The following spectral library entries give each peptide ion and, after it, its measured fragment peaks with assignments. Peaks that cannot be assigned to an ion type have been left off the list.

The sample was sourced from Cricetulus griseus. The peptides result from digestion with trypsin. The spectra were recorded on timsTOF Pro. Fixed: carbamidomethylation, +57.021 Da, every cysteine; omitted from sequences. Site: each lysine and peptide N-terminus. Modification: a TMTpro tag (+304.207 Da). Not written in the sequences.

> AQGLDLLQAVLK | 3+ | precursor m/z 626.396
mz[101.071] = 184 "immonium Q"; mz[376.254] = 436 "b1+"; mz[451.319] = 1683 "y1+"; mz[504.311] = 1224 "b2+"; mz[533.335] = 231 "a3+"; mz[561.328] = 1689 "b3+"; mz[564.403] = 2101 "y2+"; mz[646.418] = 465 "a4+"; mz[663.470] = 930 "y3+"; mz[674.409] = 546 "b4+"
mz[734.515] = 1294 "y4+"; mz[789.442] = 10000 "b5+"; mz[845.530] = 228 "y5-NH3+"; mz[874.530] = 514 "a6+"; mz[902.526] = 2380 "b6+"; mz[1015.613] = 341 "b7+"
ID confidence: very high, 99%

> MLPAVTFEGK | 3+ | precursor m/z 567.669
mz[120.082] = 10000 "immonium F"; mz[305.215] = 578 "whole tag"; mz[319.199] = 483 "y3++"; mz[408.259] = 791 "a1+"; mz[436.254] = 5094 "b1+"; mz[451.321] = 928 "y1+"; mz[508.339] = 3702 "y2+"; mz[521.345] = 1123 "a2+"; mz[549.336] = 9636 "b2+"; mz[637.380] = 2409 "y3+"
mz[646.388] = 925 "b3+"; mz[689.431] = 1231 "a4+"; mz[717.426] = 5892 "b4+"; mz[784.445] = 775 "y4+"; mz[816.496] = 1107 "b5+"; mz[885.501] = 454 "y5+"; mz[899.534] = 342 "b6-H2O+"; mz[917.555] = 205 "b6+"
ID confidence: very high, 99%

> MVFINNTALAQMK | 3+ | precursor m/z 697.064
mz[120.080] = 5728 "immonium F"; mz[305.216] = 1241 "whole tag"; mz[436.254] = 2011 "b1+"; mz[451.320] = 2508 "y1+"; mz[507.324] = 726 "a2+"; mz[535.322] = 4514 "b2+"; mz[582.358] = 3341 "y2+"; mz[654.392] = 1022 "a3+"; mz[682.388] = 10000 "b3+"; mz[692.407] = 435 "y3-H2O+"
mz[693.389] = 1133 "y3-NH3+"; mz[710.415] = 2617 "y3+"; mz[764.429] = 615 "y4-NH3+"; mz[767.477] = 603 "a4+"; mz[781.453] = 2566 "y4+"; mz[795.472] = 5513 "b4+"; mz[894.537] = 1262 "y5+"; mz[909.515] = 3282 "b5+"; mz[965.571] = 578 "y6+"; mz[1006.534] = 586 "b6-NH3+"
mz[1023.559] = 1409 "b6+"; mz[1106.602] = 2071 "b7-H2O+"
ID confidence: very high, 99%